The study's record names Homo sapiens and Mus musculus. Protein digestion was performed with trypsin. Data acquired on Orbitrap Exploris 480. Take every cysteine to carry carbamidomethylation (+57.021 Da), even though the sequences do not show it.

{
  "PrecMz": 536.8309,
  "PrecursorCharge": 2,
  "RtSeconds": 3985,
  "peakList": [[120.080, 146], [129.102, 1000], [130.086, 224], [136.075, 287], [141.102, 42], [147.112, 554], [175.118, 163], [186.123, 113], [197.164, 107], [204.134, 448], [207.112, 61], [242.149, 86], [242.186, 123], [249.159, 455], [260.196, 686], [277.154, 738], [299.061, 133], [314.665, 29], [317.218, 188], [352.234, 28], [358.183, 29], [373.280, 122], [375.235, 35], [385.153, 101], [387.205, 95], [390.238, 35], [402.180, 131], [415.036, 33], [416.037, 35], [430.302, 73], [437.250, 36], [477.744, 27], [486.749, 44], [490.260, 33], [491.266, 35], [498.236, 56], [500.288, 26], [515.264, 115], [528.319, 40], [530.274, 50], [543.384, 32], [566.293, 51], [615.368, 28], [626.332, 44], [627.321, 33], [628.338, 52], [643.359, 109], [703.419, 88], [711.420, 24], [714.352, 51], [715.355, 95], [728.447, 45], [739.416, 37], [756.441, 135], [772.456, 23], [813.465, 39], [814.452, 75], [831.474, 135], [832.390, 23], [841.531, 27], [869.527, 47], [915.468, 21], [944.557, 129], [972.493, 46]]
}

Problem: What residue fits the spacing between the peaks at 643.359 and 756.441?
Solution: Peak-to-peak difference 113.082; matches leucine or isoleucine (L/I), residue mass 113.084.

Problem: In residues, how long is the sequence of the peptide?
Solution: Residues: 9.

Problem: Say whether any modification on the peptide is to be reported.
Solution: No, none to report.

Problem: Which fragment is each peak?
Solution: 147.112 y1; 204.134 y2; 317.218 y3; 430.302 y4; 543.384 y5; 703.419 y6; 831.474 y7; 944.557 y8; 242.186 b2; 530.274 b4; 643.359 b5; 756.441 b6; 869.527 b7; 129.102 y1-H2O; 130.086 y1-NH3; 186.123 y2-H2O; 814.452 y7-NH3; 352.234 b3-H2O; 626.332 b5-NH3; 739.416 b6-NH3; 728.447 a6; 841.531 a7; 528.319 precursor-NH3^2+; 387.205 int. CLL; 402.180 int. LQC; 500.288 int. CLLL; 515.264 int. LQCL

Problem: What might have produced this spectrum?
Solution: KLQCLLLGK
Probability correct: 0.99